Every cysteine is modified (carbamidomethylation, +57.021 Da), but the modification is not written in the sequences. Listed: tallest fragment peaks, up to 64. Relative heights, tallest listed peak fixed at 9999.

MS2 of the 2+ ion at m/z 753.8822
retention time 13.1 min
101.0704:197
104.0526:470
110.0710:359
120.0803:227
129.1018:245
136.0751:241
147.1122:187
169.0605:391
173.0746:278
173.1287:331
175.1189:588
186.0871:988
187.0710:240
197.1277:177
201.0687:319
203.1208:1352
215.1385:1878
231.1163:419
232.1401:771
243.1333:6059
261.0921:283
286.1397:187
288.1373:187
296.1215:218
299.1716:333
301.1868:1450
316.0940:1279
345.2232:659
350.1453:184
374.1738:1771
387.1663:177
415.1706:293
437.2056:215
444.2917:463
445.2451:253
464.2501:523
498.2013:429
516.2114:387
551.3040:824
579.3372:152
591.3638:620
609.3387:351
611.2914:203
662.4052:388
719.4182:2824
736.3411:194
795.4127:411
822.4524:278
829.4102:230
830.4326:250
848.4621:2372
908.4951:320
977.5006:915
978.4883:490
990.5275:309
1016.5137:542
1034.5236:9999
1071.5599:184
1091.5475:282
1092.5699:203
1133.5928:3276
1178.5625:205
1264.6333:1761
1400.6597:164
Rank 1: LEMVGEEGAFVIGR, firm, 99%
Precursor mass error: -3.3 ppm; Intensity explained: 73%; Bonds covered: 11 of 13; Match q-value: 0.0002
Identified fragments: 1034.52 [y10]; 243.13 [b2]; 1133.59 [y11]; 719.42 [y7]; 848.46 [y8]; 215.14 [a2]; 374.17 [b3]; 1264.63 [y12]; 203.12 [MV-CO internal]; 977.50 [y9]; 232.14 [y2]; 345.22 [y3]; 591.36 [y5]; 175.12 [y1]; 1016.51 [y10-H2O]; 104.05 [Imm-M]; 444.29 [y4]; 231.12 [MV internal]; 169.06 [GE-H2O internal]; 261.09 [EM internal]; 187.07 [GE internal]; 120.08 [Imm-F]; 286.14 [VGE internal]; 288.14 [MVG internal]

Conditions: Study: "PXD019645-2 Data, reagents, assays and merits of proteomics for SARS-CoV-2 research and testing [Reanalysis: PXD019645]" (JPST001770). The digest was prepared with trypsin. Measured on Orbitrap Fusion Lumos.